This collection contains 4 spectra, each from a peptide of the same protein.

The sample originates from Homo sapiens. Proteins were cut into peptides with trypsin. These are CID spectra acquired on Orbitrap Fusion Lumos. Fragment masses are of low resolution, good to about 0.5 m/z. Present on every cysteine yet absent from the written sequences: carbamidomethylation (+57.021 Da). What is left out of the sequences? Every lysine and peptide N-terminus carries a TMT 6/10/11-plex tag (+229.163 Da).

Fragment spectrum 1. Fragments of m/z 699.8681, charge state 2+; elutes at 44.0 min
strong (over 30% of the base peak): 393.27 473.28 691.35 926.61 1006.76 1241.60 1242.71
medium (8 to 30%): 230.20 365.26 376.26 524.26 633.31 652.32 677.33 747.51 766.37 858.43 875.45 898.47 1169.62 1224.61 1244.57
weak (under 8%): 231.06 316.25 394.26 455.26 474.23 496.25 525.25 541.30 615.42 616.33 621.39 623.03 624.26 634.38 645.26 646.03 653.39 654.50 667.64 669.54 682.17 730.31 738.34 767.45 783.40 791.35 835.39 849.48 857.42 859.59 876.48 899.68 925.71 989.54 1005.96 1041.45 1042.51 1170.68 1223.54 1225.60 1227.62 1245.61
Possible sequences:
1) YMQNCPK (near certain)
Fragment ions:
365.26  a1
376.26  y1
393.27  b1
394.26  b1 isotope
455.26  y2-H2O
473.28  y2
474.23  y2 isotope
496.25  a2
524.26  b2
525.25  b2 isotope
615.42  y3-H2O
624.26  a3
633.31  y3
652.32  b3
653.39  b3 isotope
730.31  y4-NH3
738.34  a4
747.51  y4
766.37  b4
767.45  b4 isotope
857.42  y5-H2O
858.43  y5-NH3
859.59  y5-NH3 isotope
875.45  y5
876.48  y5 isotope
898.47  a5

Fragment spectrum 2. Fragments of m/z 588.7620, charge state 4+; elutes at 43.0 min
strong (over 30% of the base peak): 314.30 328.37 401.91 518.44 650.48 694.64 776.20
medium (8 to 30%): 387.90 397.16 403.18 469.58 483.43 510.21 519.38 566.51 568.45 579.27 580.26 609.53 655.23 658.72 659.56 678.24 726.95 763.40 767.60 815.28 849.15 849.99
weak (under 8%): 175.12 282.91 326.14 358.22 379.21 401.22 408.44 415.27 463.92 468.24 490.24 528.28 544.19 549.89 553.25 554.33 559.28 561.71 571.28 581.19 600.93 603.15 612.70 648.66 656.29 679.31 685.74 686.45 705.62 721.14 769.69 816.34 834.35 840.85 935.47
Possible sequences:
1) AGCHFYAVCNQHCDIDR (near certain)
Fragment ions:
175.12  y1
328.37  b4++
358.22  b2
401.91  b5++
403.18  y3
483.43  b6++
490.24  a3
566.51  y13+++
568.45  b8++
609.53  y9++
655.23  b4
656.29  b4 isotope
658.72  y10++
678.24  y5
679.31  y5 isotope
694.64  y11++
726.95  b16+++
776.20  y12++
815.28  y6
816.34  y6 isotope
849.15  y13++

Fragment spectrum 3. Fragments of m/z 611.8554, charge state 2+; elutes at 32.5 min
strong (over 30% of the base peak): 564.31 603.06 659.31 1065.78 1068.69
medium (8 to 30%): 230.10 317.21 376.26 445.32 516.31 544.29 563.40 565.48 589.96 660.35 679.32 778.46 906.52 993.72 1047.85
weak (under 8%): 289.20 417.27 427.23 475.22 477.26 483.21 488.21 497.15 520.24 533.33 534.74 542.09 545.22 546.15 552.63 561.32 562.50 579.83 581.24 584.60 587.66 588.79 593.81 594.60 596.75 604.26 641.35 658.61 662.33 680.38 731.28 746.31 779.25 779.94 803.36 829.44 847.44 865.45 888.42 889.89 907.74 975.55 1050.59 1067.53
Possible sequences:
1) SQVDSTK (near certain)
Fragment ions:
289.20  a1
317.21  b1
376.26  y1
417.27  a2
427.23  b2-H2O
445.32  b2
477.26  y2
516.31  a3
544.29  b3
545.22  b3 isotope
564.31  y3
565.48  y3 isotope
603.06  prec-H2O++
641.35  b4-H2O
659.31  b4
660.35  b4 isotope
679.32  y4
680.38  y4 isotope
746.31  b5
778.46  y5
847.44  b6
906.52  y6

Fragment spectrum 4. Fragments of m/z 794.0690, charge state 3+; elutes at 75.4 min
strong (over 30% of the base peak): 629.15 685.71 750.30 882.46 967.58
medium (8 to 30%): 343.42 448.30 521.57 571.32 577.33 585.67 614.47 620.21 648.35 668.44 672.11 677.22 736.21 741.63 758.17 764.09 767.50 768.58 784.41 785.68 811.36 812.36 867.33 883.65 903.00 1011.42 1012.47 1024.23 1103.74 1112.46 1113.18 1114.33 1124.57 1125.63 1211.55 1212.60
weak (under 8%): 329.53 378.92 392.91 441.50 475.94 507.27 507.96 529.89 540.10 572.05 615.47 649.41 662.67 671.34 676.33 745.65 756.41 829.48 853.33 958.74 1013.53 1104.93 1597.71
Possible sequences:
1) GRLEVPCQSLEAYAELCR (near certain)
Fragment ions:
343.42  b4++
392.91  b5++
448.30  y3
521.57  b7++
577.33  y4
585.67  b8++
620.21  b9-H2O++ or b9-NH3++
629.15  b9++
648.35  y5
649.41  y5 isotope
668.44  b4-NH3
676.33  b10-H2O++
685.71  b10++
750.30  y12++ or b11++
767.50  b5-NH3
768.58  b5-NH3 isotope
784.41  b5
785.68  b12++
811.36  y6
812.36  y6 isotope
867.33  b13++
882.46  y7
883.65  y7 isotope
1011.42  y8
1103.74  b17++
1124.57  y9
1211.55  y10

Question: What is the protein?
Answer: Mucin-5B (MUC5B, Q9HC84).